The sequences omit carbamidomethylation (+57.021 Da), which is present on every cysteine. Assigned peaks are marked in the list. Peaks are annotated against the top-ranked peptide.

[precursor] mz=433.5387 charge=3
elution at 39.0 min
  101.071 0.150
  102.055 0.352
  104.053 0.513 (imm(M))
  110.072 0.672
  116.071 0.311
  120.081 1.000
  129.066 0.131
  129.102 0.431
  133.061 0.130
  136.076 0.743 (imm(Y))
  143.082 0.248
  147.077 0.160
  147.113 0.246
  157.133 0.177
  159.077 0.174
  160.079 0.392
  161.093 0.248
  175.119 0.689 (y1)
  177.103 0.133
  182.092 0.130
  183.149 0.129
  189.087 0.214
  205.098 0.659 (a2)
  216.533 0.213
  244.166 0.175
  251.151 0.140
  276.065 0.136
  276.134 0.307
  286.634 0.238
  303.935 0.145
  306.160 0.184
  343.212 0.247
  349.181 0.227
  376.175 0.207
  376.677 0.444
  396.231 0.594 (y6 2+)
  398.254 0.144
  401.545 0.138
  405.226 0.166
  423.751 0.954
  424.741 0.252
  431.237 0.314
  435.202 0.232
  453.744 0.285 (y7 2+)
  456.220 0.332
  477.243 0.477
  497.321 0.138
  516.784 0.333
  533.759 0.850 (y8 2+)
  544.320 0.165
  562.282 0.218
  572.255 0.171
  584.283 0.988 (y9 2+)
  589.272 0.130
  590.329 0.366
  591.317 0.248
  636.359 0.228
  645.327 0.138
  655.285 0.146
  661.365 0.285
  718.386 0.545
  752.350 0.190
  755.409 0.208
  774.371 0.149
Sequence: MTCDSYPIRR, confident
Theoretical neutral mass: 1297.5907 Da | Precursor mass error: +2.7 ppm | Explained intensity: 26% | Bonds covered: 5 of 9 | Taxon: Mus musculus | Measured neutral mass: 1297.594 Da | Order not shown by the fragments: S5-R9

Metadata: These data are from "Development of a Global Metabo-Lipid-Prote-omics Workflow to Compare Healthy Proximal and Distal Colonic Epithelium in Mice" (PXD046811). The origin of the sample is Mus musculus. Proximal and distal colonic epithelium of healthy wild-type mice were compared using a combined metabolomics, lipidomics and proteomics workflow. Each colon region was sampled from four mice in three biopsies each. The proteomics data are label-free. The sample: genotype: wild type; health: healthy. Peptides were produced with trypsin as the protease. The peptide ions were fragmented by HCD; the mass spectrometer was Q Exactive HF-X.